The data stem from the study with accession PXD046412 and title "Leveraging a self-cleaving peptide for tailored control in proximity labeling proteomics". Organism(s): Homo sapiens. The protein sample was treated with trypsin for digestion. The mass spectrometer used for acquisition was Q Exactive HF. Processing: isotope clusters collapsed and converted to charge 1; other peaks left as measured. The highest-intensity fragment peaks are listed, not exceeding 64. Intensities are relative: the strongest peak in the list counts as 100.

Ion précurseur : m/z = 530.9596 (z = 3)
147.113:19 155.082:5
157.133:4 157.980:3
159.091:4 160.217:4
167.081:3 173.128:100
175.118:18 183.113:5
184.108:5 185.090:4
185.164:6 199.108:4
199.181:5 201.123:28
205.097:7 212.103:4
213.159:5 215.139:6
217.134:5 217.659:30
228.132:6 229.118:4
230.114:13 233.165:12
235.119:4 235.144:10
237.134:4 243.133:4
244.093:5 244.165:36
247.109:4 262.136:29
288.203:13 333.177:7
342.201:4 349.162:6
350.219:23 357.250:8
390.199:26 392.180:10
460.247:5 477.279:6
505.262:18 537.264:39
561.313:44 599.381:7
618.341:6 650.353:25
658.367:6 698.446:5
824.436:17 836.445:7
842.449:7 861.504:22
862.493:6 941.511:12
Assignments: 147.113: y1, 185.164: a2, 213.159: b2, 244.093: int(GAD), 262.136: y2, 333.177: y3, 349.162: int(HPN), 350.219: b3, 390.199: y4, 537.264: y5, 561.313: b5, 650.353: y6, 658.367: b6, 824.436: b8-H2O, 836.445: y8, 842.449: b8, 941.511: b9
Putative IDs: {"LVHPNPPSVLFGADK": 0.99}
Theoretical neutral mass: 1589.8566 Da | Precursor mass error: +0.2 ppm | Explained intensity: 39% | Source protein: Symplekin (SYMPK, Q92797) | Position in protein: 760-774 | Protein's organism: Homo sapiens | Measured neutral mass: 1589.857 Da | Peptide ends: one end was not made by the enzyme | Stretches of unproven order: L1-V2, P4-N5